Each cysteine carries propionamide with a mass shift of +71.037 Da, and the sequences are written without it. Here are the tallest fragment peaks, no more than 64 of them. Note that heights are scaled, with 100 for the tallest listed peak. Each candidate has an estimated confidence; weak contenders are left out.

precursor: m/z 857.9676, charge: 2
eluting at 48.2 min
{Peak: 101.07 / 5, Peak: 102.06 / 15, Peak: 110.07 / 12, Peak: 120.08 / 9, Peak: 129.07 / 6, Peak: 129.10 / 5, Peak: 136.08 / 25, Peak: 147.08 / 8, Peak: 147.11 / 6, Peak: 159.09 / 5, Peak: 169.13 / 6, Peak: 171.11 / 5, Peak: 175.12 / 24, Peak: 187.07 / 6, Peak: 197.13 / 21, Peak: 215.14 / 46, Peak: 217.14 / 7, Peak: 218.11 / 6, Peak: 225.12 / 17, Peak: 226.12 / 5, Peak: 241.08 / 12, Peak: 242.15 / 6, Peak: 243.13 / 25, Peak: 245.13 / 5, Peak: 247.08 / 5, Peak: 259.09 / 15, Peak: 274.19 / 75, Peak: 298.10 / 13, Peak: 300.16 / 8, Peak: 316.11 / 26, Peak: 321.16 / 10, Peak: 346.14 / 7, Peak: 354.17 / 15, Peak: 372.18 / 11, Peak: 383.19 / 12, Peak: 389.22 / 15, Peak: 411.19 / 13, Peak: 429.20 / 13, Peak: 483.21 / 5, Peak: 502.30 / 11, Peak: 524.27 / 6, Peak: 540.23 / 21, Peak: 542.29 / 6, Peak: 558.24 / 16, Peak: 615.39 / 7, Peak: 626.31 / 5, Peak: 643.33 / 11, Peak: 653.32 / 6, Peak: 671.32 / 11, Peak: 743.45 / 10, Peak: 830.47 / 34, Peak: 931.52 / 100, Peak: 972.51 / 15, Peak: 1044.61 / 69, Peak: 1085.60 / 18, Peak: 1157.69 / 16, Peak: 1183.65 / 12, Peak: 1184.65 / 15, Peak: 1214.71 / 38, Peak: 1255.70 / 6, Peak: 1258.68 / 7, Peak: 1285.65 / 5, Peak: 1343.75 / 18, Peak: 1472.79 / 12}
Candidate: EIEEGLITSQILDVR
Chance of being right: 99%
Modifications: none | Molecular formula: C74H127N19O27 | Monoisotopic mass: 1713.9149 Da | Mass error: +3.4 ppm | Explained intensity: 73% | Measured neutral mass: 1713.921 Da | Stretches of unproven order: E1-I2
Ion assignments:
y1 175.12
y2 274.19
y3 389.22
y4 502.30
y5 615.39
y6 743.45
y7 830.47
y8 931.52
y9 1044.61
y10 1157.69
y11 1214.71
y12 1343.75
y13 1472.79
b2 243.13
b3 372.18
b5 558.24
b6 671.32
b2-H2O 225.12
b3-H2O 354.17
b4-H2O 483.21
b5-H2O 540.23
b6-H2O 653.32
a1 102.06
a2 215.14
a6 643.33
GL internal 171.11
EG internal 187.07
EE-H2O internal 241.08
QI internal 242.15
EE internal 259.09
EEG-H2O internal 298.10
EGL internal 300.16
EEG internal 316.11
IEEG internal 429.20
imm(Q) 101.07

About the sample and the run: Proteolytic enzyme: trypsin. Instrument of acquisition: Q Exactive.